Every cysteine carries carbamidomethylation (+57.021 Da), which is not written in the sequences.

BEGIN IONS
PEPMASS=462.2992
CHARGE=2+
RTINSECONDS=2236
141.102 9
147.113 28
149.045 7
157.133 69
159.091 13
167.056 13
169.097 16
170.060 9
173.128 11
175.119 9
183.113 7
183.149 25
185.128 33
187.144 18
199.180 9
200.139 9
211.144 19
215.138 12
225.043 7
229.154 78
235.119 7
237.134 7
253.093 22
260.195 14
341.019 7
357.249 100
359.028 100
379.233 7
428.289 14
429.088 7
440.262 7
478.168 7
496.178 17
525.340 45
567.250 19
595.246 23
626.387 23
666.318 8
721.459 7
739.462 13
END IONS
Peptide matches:
#1 ALLTPAPLK [99%]
Modifications: none
Chemical formula: C44H78N10O11
Theoretical neutral mass: 922.5852 Da
Mass error: -1.4 ppm
Matched intensity: 51%
Backbone bonds with an ion: 7 of 8
Source protein: Eukaryotic translation initiation factor 5B (MMYC01_200974, A0A175WF28)
Position in protein: 759-767
Organism: Madurella mycetomatis
Order taken from the database: A1-L2
Marked peaks:
* 147.113 = y1
* 260.195 = y2
* 357.249 = y3
* 428.289 = y4
* 525.340 = y5
* 626.387 = y6
* 185.128 = b2
* 721.459 = y7-18
* 157.133 = a2
* 141.102 = PA-28 internal
* 169.097 = PA internal
* 183.149 = PL-28 internal
* 187.144 = LT-28 internal
* 211.144 = PL internal
* 215.138 = LT internal
* 379.233 = PAPL internal

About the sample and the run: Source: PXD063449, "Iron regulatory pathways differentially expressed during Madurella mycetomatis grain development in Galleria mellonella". Organism: Madurella mycetomatis. The sample: strain: MM55; material: mycelia; treatment: iron limitation; time: 7 days; medium: iron-deplete yeast nitrogen base with glucose and glutamine, pH 6.5; extract: SDS lysate, FASP tryptic digest. Enzyme: trypsin. Spectra were acquired by HCD fragmentation; the instrument was Q Exactive.